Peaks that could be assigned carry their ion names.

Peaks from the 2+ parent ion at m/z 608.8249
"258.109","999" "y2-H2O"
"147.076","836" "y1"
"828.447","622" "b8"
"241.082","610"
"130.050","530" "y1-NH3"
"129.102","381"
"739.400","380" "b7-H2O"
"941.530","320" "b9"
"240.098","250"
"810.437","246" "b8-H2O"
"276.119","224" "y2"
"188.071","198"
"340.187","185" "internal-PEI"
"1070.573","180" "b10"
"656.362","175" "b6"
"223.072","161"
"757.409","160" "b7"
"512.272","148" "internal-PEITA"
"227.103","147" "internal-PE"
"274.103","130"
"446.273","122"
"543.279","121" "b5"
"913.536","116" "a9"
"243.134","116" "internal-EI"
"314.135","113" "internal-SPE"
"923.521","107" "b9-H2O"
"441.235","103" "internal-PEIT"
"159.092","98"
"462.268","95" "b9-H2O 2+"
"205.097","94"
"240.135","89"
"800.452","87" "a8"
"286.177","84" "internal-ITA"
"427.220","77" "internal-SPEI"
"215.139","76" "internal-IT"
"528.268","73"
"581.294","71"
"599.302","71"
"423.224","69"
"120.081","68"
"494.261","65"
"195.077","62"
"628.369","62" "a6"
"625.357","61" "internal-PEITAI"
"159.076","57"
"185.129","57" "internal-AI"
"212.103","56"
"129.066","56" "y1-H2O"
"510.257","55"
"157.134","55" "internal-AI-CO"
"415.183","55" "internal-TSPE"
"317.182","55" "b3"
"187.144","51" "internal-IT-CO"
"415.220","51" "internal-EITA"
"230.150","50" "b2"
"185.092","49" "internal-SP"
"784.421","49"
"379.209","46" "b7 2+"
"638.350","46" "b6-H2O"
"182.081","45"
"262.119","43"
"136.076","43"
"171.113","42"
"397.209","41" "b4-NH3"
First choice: KTSPEITAIEQ [firm, 99%]
Formula: C52H89N13O20 | Monoisotopic mass: 1215.6347 Da | Mass error: +0.5 ppm | Taxon: Caenorhabditis elegans | Order not shown by the fragments: K1-T2, P4-E5

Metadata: Sample from Caenorhabditis elegans. The sample: strain: syp-4::ha(ie29); gfp::cosa-1(meIs8); genotype: HA-tagged SYP-4, GFP-tagged COSA-1; material: meiotic nuclei from germline; time: young adult (48 hours after L1); medium: peptone-enriched nematode growth medium with E. coli OP50; treatment: bait: anti-HA antibody (SYP-4::HA); extract: anti-HA immunoprecipitation, in-gel digestion. Cleaved with chymotrypsin.